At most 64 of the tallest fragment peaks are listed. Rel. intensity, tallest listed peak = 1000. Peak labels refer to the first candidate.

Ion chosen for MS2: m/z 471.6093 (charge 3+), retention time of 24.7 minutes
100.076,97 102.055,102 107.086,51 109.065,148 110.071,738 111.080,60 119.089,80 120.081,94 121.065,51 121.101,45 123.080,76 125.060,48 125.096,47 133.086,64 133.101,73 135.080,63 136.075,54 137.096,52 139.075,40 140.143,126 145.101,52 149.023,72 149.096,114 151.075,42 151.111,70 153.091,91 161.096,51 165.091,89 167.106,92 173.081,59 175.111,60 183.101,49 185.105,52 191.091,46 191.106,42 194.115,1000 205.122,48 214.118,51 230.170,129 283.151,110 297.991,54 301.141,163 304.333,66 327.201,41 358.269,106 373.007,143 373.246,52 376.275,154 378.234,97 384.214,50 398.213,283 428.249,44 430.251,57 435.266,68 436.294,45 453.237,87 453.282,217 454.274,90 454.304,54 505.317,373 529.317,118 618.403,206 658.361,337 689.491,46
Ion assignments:
- 376.275: y1 +K[+229.1629]
- 505.317: y2 +Q[+0.9840]
- 618.403: y3 +L
- 378.234: y4++ +H
- 430.251: b2 +[+229.1629]-EA
- 529.317: b3 +V
- 658.361: b4 +E
- 398.213: b5++ +H
- 102.055: imm(E)
- 110.071: imm(H)
- 230.170: cleaved tag
Best match: [+229.1629]-EAVEHLQ[+0.9840]K[+229.1629]
Chance of being right: 99%
Modifications: a TMT 6/10/11-plex tag on the N-terminus, deamidation on Q7 and a TMT 6/10/11-plex tag on K8
Precursor error: -1.1 ppm
Explained intensity: 35%
Cleavages seen: 6 of 7
Organism: Homo sapiens
Observed mass: 1411.806 Da

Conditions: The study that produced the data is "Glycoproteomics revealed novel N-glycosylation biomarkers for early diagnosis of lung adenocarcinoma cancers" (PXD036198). The sample under study is from Homo sapiens. The sample: material: blood plasma; extract: HILIC-enriched N-glycopeptides, deglycosylated with PNGase F; mixed groups: stage I lung adenocarcinoma and healthy controls. Proteins were cut into peptides with trypsin. Mass spectrometer: Q Exactive HF. Fragmentation method: HCD.